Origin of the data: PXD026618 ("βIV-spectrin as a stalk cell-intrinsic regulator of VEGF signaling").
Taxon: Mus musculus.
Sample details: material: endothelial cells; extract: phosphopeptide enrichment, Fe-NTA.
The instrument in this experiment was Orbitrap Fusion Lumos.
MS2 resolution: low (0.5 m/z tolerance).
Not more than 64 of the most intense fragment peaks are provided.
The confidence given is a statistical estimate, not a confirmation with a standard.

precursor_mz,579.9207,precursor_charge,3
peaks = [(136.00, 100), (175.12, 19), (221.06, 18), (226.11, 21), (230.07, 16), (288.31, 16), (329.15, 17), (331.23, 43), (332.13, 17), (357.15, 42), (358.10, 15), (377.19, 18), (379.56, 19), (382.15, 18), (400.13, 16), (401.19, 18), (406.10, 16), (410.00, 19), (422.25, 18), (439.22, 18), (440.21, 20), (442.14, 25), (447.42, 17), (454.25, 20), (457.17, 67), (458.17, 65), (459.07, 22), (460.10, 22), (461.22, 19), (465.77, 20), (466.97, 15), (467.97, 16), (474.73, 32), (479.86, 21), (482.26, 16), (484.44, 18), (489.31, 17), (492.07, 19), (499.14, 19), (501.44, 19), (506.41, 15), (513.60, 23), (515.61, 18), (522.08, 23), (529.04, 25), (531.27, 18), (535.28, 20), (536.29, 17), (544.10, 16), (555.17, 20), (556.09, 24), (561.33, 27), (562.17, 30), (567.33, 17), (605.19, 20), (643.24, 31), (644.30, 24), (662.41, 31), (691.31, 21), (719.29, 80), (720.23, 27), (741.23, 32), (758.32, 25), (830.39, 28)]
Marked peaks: 136.00: immonium Y; 329.15: a3; 331.23: y3; 357.15: b3; 400.13: y4-H3PO4; 440.21: b4-H2O; 457.17: y5-H3PO4; 499.14: b9^2; 555.17: y5; 567.33: y11^2; 605.19: b5; 643.24: y7-H3PO4; 662.41: b6; 691.31: y13^2 or a7; 719.29: b7; 720.23: b7 M+1; 741.23: y7; 758.32: y8-H3PO4
Likeliest peptide: RAETFGGYDSVGS(ph)PSK (85%) or RAETFGGYDSVGSPS(ph)K (10%)
Too few site-determining ions to place the modification firmly.
Protein: Rho guanine nucleotide exchange factor 18 (Arhgef18, Q6P9R4); Protein positions: 949-964; Order not shown by the fragments: R1-E3, T4-F5, Y8-D9, S10-V11, G12-S13, P14-K16